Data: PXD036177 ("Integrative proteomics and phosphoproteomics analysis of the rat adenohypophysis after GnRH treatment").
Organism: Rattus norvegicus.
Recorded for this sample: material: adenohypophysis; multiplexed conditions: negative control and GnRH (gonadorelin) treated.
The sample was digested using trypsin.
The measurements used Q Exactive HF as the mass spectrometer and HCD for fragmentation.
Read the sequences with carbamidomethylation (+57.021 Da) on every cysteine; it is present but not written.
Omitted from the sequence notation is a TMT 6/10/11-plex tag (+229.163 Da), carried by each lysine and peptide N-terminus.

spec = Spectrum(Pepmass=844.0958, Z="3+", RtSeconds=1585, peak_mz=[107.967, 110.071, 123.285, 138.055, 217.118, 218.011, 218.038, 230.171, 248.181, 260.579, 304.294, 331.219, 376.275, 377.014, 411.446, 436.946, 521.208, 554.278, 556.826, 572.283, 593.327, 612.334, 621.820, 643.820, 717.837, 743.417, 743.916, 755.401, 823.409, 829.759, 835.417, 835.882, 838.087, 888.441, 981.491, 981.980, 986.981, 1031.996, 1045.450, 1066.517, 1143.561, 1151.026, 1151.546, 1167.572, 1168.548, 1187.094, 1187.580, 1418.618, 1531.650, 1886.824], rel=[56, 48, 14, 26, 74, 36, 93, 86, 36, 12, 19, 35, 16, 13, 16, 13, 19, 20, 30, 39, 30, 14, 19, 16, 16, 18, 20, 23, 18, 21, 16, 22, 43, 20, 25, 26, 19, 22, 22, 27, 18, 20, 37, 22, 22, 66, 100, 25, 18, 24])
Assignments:
110.071	immonium H
230.171	tag ion
331.219	b1
376.275	y1
556.826	b6^2+
593.327	y3
743.417	b9^2+
743.916	b9^2+ M+1
755.401	b5
823.409	b10^2+
838.087	precursor-H2O^3+
888.441	y10^2+
981.491	y12^2+
1031.996	y13^2+
1045.450	y6
1418.618	y9
Candidates:
1. THTGEKPFECYECGK (0.99)
Mods: only the fixed ones
Chemical formula: C102[13C]12H175N24[15N]3O33S2
Monoisotopic mass: 2529.2601 Da
Precursor mass error: +2.2 ppm
Intensity explained: 32%
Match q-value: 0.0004
Order taken from the database: G4-E5, P7-E9, Y11-E12, C13-G14